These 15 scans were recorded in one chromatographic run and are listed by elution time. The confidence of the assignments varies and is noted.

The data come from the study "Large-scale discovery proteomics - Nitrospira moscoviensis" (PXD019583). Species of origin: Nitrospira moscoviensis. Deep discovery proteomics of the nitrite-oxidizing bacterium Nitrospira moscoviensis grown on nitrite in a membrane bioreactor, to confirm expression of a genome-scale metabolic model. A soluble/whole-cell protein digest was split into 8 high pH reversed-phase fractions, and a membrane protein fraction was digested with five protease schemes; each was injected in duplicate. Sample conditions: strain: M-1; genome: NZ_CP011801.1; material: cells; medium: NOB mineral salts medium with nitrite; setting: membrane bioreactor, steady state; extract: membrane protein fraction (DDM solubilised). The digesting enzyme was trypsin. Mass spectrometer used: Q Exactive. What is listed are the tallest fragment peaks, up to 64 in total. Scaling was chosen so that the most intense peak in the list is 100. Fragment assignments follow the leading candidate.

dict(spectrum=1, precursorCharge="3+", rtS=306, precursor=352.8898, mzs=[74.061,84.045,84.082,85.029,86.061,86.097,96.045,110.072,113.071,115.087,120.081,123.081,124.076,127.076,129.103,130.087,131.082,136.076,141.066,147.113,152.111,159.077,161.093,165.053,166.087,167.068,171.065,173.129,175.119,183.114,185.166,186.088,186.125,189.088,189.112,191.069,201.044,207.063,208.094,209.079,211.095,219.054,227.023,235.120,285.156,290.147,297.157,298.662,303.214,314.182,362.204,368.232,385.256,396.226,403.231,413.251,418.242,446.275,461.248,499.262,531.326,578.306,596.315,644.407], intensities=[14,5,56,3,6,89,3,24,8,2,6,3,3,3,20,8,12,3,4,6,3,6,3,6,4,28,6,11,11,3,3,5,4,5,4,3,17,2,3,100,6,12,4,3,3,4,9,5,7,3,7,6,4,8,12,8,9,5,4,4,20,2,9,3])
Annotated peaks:
- y1 +K, 147.11
- y1(2+), 74.06
- y2 +R, 303.21
- y2(2+), 152.11
- y3 +D, 418.24
- y4 +L, 531.33
- y5 +L, 644.41
- b3 +KAN, 314.18
- b4 +V, 413.25
- y1-H2O, 129.10
- y1-NH3, 130.09
- b2-NH3, 183.11
- b3-NH3, 297.16
- b4-NH3, 396.23
- a4, 385.26
- ANV internal, 285.16
- Imm-K-NH3, 84.08
- Imm-L/I, 86.10
Putative peptide: KANVLLDRK, probability 99%
Precursor error: +2.3 ppm
Source protein: Large ribosomal subunit protein bL20 (rplT, A0A0K2G7B9)
Residues: 85-93

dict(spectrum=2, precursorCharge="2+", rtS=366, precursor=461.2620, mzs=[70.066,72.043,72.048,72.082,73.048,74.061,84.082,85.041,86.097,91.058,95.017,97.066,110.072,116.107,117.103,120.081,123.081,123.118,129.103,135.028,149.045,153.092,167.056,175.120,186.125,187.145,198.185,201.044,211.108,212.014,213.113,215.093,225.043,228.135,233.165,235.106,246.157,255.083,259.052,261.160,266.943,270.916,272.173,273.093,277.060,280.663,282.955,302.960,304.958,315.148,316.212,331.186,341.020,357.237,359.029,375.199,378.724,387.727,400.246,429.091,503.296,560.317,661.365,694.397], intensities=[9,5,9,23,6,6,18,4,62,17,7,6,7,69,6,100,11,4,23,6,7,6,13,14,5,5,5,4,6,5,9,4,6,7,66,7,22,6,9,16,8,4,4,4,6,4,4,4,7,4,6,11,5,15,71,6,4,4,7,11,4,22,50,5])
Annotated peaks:
- y1 +R, 175.12
- y2 +A, 246.16
- y3 +E, 375.20
- y4 +K, 503.30
- y5 +G, 560.32
- y5(2+), 280.66
- y6 +T, 661.37
- y6(2+), 331.19
- y7(2+) +L, 387.73
- b2 +FL, 261.16
- y7-H2O(2+), 378.72
- a2, 233.17
- GK internal, 186.13
- Imm-T, 74.06
- Imm-K-NH3, 84.08
- Imm-L/I, 86.10
- Imm-F, 120.08
Putative peptide: FLTGKEAR, probability 99%
Precursor error: +1.6 ppm
Source protein: DNA-directed RNA polymerase subunit omega (rpoZ, A0A0K2GC18)
Residues: 63-70

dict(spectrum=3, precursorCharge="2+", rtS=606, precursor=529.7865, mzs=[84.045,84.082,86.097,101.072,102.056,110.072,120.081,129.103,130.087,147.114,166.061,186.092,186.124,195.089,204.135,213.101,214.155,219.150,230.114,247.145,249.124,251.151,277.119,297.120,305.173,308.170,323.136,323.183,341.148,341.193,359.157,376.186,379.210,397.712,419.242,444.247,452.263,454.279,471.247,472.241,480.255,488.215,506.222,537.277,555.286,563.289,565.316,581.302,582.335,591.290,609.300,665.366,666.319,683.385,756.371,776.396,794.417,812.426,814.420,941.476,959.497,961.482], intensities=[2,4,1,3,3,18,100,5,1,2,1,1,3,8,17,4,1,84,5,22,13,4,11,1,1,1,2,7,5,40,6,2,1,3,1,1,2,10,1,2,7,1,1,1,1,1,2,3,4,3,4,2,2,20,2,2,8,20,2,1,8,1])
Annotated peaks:
- y1 +K, 147.11
- y2 +G, 204.14
- y3 +H, 341.19
- y4 +I, 454.28
- y5 +Q, 582.34
- y6 +T, 683.39
- y7 +E, 812.43
- y8 +F, 959.50
- y8(2+), 480.26
- b2 +VF, 247.15
- b3 +E, 376.19
- y1-H2O, 129.10
- y1-NH3, 130.09
- y2-H2O, 186.12
- y3-H2O, 323.18
- y5-NH3, 565.32
- y6-H2O, 665.37
- y7-H2O, 794.42
- y7-H2O(2+), 397.71
- y8-H2O, 941.48
- y8-H2O(2+), 471.25
- a2, 219.15
- HG internal, 195.09
- TQ internal, 230.11
- FE-CO internal, 249.12
- IH internal, 251.15
- FE internal, 277.12
- IHG internal, 308.17
- ETQ-H2O internal, 341.15
- ETQ internal, 359.16
- QIH internal, 379.21
- ETQI internal, 472.24
- FETQ internal, 506.22
- Imm-E-H2O, 84.05
- Imm-K-NH3, 84.08
- Imm-L/I, 86.10
- Imm-Q, 101.07
- Imm-E, 102.06
- Imm-H, 110.07
- Imm-F, 120.08
Putative peptide: VFETQIHGK, probability 99%
Precursor error: +2.6 ppm

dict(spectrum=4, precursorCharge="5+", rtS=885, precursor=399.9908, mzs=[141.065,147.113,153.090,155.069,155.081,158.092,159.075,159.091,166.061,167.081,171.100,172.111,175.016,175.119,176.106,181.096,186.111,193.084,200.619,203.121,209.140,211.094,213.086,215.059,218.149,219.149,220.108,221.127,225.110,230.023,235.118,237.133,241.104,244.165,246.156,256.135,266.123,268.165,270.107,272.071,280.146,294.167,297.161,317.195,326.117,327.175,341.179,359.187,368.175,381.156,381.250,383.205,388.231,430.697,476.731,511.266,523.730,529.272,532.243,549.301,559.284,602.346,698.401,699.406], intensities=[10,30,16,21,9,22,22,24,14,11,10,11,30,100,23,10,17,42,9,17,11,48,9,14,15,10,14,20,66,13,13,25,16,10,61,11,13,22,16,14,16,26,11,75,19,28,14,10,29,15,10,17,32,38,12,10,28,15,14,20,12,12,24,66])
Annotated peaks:
- y1 +R, 175.12
- y2 +A, 246.16
- y3 +A, 317.20
- b2 +HR, 294.17
- b4 +HQ, 559.28
- b4(2+), 280.15
- b6(2+) +WD, 430.70
- b8(2+) +AD, 523.73
- y1-NH3, 158.09
- y5-CH4SO, 529.27
- Imm-W, 159.09
Putative peptide: HRHQWDADKASAEM(ox)AAR, probability 90%
Precursor error: +2.3 ppm
Source protein: Putative Outer membrane protein, OmpA/MotB family (NITMOv2_0198, A0A0K2G6R5)
Residues: 37-53

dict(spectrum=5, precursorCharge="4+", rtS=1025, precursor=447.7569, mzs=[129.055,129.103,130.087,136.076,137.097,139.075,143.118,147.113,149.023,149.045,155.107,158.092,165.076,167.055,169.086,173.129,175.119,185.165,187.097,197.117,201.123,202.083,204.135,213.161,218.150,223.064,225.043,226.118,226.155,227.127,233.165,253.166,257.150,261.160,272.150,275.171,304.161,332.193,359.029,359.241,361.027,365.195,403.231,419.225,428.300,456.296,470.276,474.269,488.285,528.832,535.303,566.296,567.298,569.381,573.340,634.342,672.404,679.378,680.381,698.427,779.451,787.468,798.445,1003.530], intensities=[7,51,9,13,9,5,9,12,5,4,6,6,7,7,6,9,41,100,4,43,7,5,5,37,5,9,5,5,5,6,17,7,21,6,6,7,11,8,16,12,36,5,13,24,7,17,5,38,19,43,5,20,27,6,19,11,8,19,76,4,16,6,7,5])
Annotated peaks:
- y1 +R, 175.12
- y2 +E, 304.16
- y3 +V, 403.23
- y4 +A, 474.27
- y5 +V, 573.34
- y6 +V, 672.40
- b2 +VL, 213.16
- y1-NH3, 158.09
- y12-NH3(2+), 679.38
- b15-H2O(2+), 798.45
- a2, 185.17
Putative peptide: VLSNKMDKTVVVAVER, probability 90%
Precursor error: +0.6 ppm
Source protein: Small ribosomal subunit protein uS17 (rpsQ, A0A0K2G9L5)
Residues: 14-29

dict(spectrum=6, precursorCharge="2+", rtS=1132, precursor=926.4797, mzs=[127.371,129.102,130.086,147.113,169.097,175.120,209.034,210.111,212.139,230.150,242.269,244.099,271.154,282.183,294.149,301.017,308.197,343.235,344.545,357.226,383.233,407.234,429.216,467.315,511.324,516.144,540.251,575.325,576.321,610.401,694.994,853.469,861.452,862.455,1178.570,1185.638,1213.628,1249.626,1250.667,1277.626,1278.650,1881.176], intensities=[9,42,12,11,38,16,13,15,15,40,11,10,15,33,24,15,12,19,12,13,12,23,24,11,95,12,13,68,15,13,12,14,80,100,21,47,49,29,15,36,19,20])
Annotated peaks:
- y1 +K, 147.11
- y2 +M(ox), 294.15
- y3 +L, 407.23
- y5 +PA, 575.33
- b8(2+), 540.25
- b9 +V, 1178.57
- b10 +V, 1277.63
- y1-H2O, 129.10
- y1-NH3, 130.09
- y2-CH4SO, 230.15
- y3-CH4SO, 343.24
- y5-CH4SO, 511.32
- b10-CH4SO, 1213.63
- a3, 357.23
- PAL internal, 282.18
- PALM(ox) internal, 429.22
Putative peptide: LRDM(ox)YQQQVVPALM(ox)K, probability 90%
Precursor error: +3.5 ppm
Source protein: Large ribosomal subunit protein uL5 (rplE, A0A0K2G9J7)
Residues: 40-54

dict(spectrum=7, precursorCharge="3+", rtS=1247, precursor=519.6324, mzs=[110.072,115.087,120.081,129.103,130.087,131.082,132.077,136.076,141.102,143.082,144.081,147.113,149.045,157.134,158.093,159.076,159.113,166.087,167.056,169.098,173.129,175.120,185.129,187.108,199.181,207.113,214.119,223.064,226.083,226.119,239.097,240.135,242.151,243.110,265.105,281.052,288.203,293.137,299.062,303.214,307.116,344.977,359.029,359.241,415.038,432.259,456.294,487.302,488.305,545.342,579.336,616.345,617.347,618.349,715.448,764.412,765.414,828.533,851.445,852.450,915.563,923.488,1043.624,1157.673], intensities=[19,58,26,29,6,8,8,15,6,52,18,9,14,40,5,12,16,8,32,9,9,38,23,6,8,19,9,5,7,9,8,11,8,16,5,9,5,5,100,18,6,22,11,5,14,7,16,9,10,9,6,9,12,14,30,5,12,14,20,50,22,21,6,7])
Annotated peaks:
- y1 +R, 175.12
- y2 +K, 303.21
- y3 +E, 432.26
- y4 +L, 545.34
- y6 +GL, 715.45
- y7 +L, 828.53
- y8 +S, 915.56
- y9 +Q, 1043.62
- y10 +N, 1157.67
- y10(2+), 579.34
- b2 +AA, 143.08
- b3 +A, 214.12
- y1-NH3, 158.09
- a2, 115.09
Putative peptide: AAASVNQSLGLLEKR, probability 99%
Precursor error: +4.6 ppm
Source protein: Fumarate hydratase class II (fumC, A0A0K2GC26)
Residues: 69-83

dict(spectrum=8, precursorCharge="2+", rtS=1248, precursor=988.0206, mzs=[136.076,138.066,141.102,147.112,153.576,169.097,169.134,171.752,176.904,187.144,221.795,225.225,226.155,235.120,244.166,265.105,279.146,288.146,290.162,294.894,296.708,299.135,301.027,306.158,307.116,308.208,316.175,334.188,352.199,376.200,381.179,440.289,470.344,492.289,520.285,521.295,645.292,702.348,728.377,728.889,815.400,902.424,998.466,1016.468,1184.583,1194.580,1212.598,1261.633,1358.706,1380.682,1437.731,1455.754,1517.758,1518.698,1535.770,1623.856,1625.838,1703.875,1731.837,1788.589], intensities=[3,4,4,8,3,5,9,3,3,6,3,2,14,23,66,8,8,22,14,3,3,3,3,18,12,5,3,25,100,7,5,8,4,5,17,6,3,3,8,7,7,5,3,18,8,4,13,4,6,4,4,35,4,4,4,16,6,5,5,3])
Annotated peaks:
- y1 +K, 147.11
- y2 +P, 244.17
- y4 +PV, 440.29
- y12, 1261.63
- y13 +P, 1358.71
- y14 +P, 1455.75
- y14(2+), 728.38
- y16 +PA, 1623.86
- b3 +TIH, 352.20
- b5 +PA, 520.29
- b15, 1535.77
- b17 +PV, 1731.84
- y2-H2O, 226.16
- y14-H2O, 1437.73
- b3-H2O, 334.19
- b14-H2O(2+), 702.35
- b15-H2O, 1517.76
- b15-NH3, 1518.70
- a2, 187.14
- a17, 1703.88
- PA-CO internal, 141.10
- PA internal, 169.10
- HP internal, 235.12
- SNP internal, 299.14
- HPA internal, 306.16
- PPGE internal, 381.18
- PPGEYT internal, 645.29
- Imm-Y, 136.08
Putative peptide: TIHPAPPGEYTGLSNPVPK, probability 90%
Precursor error: +2.8 ppm
Source protein: Putative Cytochrome c (NITMOv2_0739, A0A0K2G8B3)
Residues: 113-131

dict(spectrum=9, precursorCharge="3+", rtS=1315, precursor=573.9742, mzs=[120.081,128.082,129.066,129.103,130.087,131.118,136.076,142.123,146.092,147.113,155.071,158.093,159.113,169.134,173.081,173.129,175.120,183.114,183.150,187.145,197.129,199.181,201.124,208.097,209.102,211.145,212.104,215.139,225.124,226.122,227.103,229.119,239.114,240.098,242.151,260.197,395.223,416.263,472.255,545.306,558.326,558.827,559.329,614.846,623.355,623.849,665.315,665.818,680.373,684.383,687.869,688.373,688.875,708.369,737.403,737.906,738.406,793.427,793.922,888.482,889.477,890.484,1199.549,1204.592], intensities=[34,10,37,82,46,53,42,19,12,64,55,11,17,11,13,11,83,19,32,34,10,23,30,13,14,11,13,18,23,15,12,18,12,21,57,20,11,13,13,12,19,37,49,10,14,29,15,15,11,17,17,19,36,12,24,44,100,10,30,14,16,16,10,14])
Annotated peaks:
- y1 +K, 147.11
- y2 +L, 260.20
- y3(2+) +L, 187.15
- y1-H2O, 129.10
- y1-NH3, 130.09
- b2-H2O, 239.11
- b2-NH3, 240.10
- b12-H2O(2+), 665.32
- b12-NH3(2+), 665.82
- Imm-F, 120.08
Putative peptide: QQGTTQAEREFALLK, probability 60%

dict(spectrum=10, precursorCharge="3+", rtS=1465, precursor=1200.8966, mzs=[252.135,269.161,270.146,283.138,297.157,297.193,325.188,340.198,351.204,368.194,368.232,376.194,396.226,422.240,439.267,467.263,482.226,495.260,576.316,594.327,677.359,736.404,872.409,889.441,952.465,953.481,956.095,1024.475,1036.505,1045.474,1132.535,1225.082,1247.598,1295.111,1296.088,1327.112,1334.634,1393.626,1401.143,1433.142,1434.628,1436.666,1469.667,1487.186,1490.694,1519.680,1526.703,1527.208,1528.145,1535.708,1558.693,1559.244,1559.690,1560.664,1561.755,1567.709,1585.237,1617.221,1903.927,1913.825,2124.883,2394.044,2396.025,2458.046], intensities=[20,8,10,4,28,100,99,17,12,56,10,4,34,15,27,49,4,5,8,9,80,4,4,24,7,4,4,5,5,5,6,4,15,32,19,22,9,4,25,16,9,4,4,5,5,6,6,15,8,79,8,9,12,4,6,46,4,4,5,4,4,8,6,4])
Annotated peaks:
- y3 +SNR, 376.19
- y5 +SL, 576.32
- y6 +T, 677.36
- y8 +PD, 889.44
- y9 +F, 1036.51
- y11 +PN, 1247.60
- y12 +S, 1334.63
- y15 +AGV, 1561.76
- y18 +GRE, 1903.93
- y18(2+), 952.47
- y22(2+), 1132.54
- y24(2+) +NA, 1225.08
- y26(2+) +GM(ox), 1327.11
- y28(2+) +PD, 1433.14
- y31(2+) +PTA, 1567.71
- b4, 297.16
- b5 +A, 368.19
- b6 +V, 467.26
- b9 +PTA, 736.40
- y8-NH3, 872.41
- y28-CH4SO(2+), 1401.14
- y31-CH4SO(2+), 1535.71
- y31-H2O(2+), 1558.69
- a4, 269.16
- a5, 340.20
- a6, 439.27
- PTA-H2O internal, 252.14
- PTA internal, 270.15
- PGAV internal, 325.19
- PGAVP internal, 422.24
- PTAPD internal, 482.23
Putative peptide: AAPGAVPTAPDGM(ox)NASGSEGREAGVSPNFPDTSLSNR, probability 90%
Precursor error: +3.7 ppm
Source protein: Peptidoglycan-associated protein (pal, A0A0K2GHI3)
Residues: 46-82

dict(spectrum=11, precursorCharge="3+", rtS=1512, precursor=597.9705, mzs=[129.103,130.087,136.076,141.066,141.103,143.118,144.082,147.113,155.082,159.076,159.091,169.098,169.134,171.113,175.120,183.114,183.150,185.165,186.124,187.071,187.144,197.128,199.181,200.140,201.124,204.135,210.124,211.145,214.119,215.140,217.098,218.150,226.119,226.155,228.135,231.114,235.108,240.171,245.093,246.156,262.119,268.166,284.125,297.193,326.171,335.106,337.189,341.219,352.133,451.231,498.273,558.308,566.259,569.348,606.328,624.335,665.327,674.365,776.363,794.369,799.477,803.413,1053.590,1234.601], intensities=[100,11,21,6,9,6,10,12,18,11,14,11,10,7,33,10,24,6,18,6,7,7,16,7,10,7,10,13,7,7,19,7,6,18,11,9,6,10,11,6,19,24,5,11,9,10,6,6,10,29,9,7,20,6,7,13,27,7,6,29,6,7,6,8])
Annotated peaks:
- y1 +R, 175.12
- y3 +FE, 451.23
- y3(2+), 226.12
- y4 +D, 566.26
- y5 +V, 665.33
- y6 +E, 794.37
- y10, 1234.60
- b2 +FN, 262.12
- b5 +PKA, 558.31
- y6-H2O, 776.36
- b2-NH3, 245.09
- PKA internal, 297.19
- PKAPET internal, 624.34
Putative peptide: FNPKAPETIEVDFER, probability 99%
Precursor error: +3.2 ppm
Source protein: Plastocyanin-like domain-containing protein (NITMOv2_3660, A0A0K2GHG0)
Residues: 1242-1256

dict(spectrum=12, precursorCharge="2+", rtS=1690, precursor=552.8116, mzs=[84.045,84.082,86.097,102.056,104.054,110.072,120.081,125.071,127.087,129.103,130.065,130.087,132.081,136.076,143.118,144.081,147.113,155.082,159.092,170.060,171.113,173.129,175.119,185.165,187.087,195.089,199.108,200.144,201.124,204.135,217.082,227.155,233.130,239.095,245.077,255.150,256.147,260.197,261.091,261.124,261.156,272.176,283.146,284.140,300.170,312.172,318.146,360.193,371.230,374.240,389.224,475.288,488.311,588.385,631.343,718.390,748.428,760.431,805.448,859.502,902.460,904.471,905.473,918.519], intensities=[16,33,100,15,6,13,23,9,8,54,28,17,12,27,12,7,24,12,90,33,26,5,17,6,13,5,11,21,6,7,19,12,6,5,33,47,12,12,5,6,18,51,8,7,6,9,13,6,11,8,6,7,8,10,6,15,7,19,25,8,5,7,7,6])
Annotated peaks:
- y1 +K, 147.11
- y2 +L, 260.20
- y4 +VE, 488.31
- y6 +PY, 748.43
- y7 +G, 805.45
- y8 +L, 918.52
- b2 +WL, 300.17
- y1-H2O, 129.10
- y1-NH3, 130.09
- y3-H2O, 371.23
- a2, 272.18
- GPY internal, 318.15
- PYV internal, 360.19
- Imm-E-H2O, 84.05
- Imm-K-NH3, 84.08
- Imm-L/I, 86.10
- Imm-E, 102.06
- Imm-Y, 136.08
- Imm-W, 159.09
Putative peptide: WLGPYVELK, probability 99%
Precursor error: +6.4 ppm
Source protein: Uncharacterized protein (NITMOv2_1266, A0A0K2G9Z6)
Residues: 284-292
Likely interfering peptide: TPWGWTIGGK (2+, m/z 551.79): b2 199.11, y2 204.14, y3 261.16, y4 374.24, y5 475.29, y7 718.39, y8 904.47

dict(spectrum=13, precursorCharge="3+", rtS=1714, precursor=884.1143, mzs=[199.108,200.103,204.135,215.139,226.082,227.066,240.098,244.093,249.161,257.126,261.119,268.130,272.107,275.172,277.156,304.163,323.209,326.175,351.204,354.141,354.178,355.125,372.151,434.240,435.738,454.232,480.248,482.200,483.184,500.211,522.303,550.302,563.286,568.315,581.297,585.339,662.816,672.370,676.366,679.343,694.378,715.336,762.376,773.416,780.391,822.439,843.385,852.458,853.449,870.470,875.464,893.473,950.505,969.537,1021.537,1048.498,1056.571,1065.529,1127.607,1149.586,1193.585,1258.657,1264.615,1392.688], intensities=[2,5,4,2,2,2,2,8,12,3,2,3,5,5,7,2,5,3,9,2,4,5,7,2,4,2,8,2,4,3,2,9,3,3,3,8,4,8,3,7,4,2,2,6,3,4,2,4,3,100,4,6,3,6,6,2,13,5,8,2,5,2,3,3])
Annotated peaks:
- y2 +ER, 304.16
- y5 +PAI, 585.34
- y6 +S, 672.37
- y7 +T, 773.42
- y8 +P, 870.47
- y8(2+), 435.74
- y9 +V, 969.54
- y10 +S, 1056.57
- y11 +A, 1127.61
- y12 +M, 1258.66
- b3 +AGA, 200.10
- b5 +PG, 354.18
- b7 +PV, 550.30
- b8 +E, 679.34
- b9 +T, 780.39
- b10 +I, 893.47
- b11 +Q, 1021.54
- b12 +Q, 1149.59
- b13 +D, 1264.62
- b14 +Q, 1392.69
- y5-NH3, 568.32
- y8-H2O, 852.46
- y8-NH3, 853.45
- b9-H2O, 762.38
- b10-H2O, 875.46
- a7, 522.30
- PT internal, 199.11
- TI internal, 215.14
- QD internal, 244.09
- QQ internal, 257.13
- PVE internal, 326.18
- PGPV internal, 351.20
- QQD internal, 372.15
- PTSPA internal, 454.23
- PGPVE internal, 480.25
- QQDQ internal, 500.21
- PGPVET internal, 581.30
Putative peptide: AGAPGPVETIQQDQMASVPTSPAIER, probability 99%
Precursor error: +5.4 ppm
Source protein: Peptidoglycan-associated lipoprotein (pal, A0A0K2GHI1)
Residues: 45-70

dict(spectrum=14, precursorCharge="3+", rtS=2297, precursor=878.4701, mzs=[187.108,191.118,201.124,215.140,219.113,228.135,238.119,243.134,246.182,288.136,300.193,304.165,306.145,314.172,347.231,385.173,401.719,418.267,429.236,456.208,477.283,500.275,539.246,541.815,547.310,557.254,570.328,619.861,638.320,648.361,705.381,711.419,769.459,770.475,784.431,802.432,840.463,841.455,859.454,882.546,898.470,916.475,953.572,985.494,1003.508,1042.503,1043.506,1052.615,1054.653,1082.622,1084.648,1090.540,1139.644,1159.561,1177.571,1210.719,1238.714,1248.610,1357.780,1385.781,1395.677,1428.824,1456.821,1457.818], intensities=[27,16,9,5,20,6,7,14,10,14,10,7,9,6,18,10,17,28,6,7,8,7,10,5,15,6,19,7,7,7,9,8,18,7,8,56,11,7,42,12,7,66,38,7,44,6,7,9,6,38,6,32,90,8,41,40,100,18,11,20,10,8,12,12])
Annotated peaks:
- y2 +VK, 246.18
- y3 +T, 347.23
- y4 +A, 418.27
- y5 +E, 547.31
- y6 +T, 648.36
- y7 +G, 705.38
- y8 +P, 802.43
- y8(2+), 401.72
- y9 +G, 859.45
- y10 +G, 916.48
- y11 +S, 1003.51
- y12 +S, 1090.54
- y13 +S, 1177.57
- y14 +A, 1248.61
- y15 +F, 1395.68
- b2 +SV, 187.11
- b3 +I, 300.19
- b4 +E, 429.24
- b5 +A, 500.28
- b7 +LR, 769.46
- b8 +L, 882.55
- b9 +A, 953.57
- b10 +E, 1082.62
- b10(2+), 541.82
- b11 +G, 1139.64
- b11(2+), 570.33
- b12 +V, 1238.71
- b12(2+), 619.86
- b13 +F, 1385.78
- b14 +A, 1456.82
- y4-NH3(2+), 201.12
- y10-H2O, 898.47
- y11-H2O, 985.49
- y13-H2O, 1159.56
- a12, 1210.72
- a13, 1357.78
- a14, 1428.82
- FA-CO internal, 191.12
- IE-CO internal, 215.14
- FA internal, 219.11
- IE internal, 243.13
- FAS-H2O internal, 288.14
- GVF internal, 304.17
- FAS internal, 306.15
- IEA internal, 314.17
- PGTE internal, 385.17
- PGTEA internal, 456.21
- PGTEAT internal, 557.25
- b14+i, 1457.82
Putative peptide: SVIEALRLAEGVFASSSGGPGTEATVK, probability 99%
Precursor error: +6.7 ppm
Source protein: Putative Vitamin B12 transporter BtuB (NITMOv2_1830, A0A0K2GBC1)
Residues: 77-103

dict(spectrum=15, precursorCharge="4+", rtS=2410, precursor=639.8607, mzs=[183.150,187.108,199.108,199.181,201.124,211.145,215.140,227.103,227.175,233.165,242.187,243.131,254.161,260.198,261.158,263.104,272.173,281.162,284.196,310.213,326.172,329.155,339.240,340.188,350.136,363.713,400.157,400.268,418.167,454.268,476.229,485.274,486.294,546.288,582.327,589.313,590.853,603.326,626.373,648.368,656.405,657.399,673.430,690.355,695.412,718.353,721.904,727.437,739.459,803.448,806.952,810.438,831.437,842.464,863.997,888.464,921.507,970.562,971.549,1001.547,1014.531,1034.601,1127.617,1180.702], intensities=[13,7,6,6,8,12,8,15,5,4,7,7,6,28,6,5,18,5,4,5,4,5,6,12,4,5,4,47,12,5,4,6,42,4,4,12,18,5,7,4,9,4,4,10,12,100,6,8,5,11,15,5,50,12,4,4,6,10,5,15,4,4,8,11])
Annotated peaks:
- y2 +LK, 260.20
- y4 +PE, 486.29
- y6 +GL, 656.41
- y7 +A, 727.44
- y8 +D, 842.46
- y9 +K, 970.56
- y11 +PL, 1180.70
- y11(2+), 590.85
- y12(2+) +D, 648.37
- y13(2+) +F, 721.90
- y15(2+) +GI, 806.95
- b3 +DGR, 329.16
- b4 +F, 476.23
- b5 +L, 589.31
- b6 +E, 718.35
- b7 +I, 831.44
- b9 +LG, 1001.55
- y2-H2O, 242.19
- a6, 690.36
- a7, 803.45
- PL-CO internal, 183.15
- PE-CO internal, 199.11
- IL-CO internal, 199.18
- PL internal, 211.15
- PE internal, 227.10
- IL internal, 227.18
- FD internal, 263.10
- ILG internal, 284.20
- DPL internal, 326.17
- PLK internal, 339.24
- LPE internal, 340.19
- DPLK internal, 454.27
- PLKDAG internal, 582.33
Putative peptide: DGRFLEILGIFDPLKDAGLPELK, probability 99%
Precursor error: +5.4 ppm
Source protein: Small ribosomal subunit protein bS16 (rpsP, A0A0K2GGK0)
Residues: 30-52